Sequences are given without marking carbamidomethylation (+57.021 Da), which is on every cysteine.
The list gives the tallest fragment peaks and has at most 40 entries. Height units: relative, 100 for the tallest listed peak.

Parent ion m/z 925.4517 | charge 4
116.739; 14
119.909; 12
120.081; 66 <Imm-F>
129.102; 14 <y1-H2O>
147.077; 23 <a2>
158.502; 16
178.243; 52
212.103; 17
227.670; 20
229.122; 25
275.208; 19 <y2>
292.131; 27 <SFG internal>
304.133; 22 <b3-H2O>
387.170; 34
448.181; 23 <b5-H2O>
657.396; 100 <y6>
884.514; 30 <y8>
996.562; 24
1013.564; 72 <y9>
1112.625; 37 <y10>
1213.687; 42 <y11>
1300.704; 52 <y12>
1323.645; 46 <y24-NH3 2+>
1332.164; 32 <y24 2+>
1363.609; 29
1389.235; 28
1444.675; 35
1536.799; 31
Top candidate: SSFGSAWEALGDDATREETFQLSTVENIPDAVKK (weak)
Neutral mass: 3697.778 Da

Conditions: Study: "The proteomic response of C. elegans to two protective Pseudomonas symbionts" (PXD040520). The sample is from Caenorhabditis elegans. The digest was prepared with trypsin. Mass spectrometer: Orbitrap Fusion Lumos. Fragmentation method: HCD.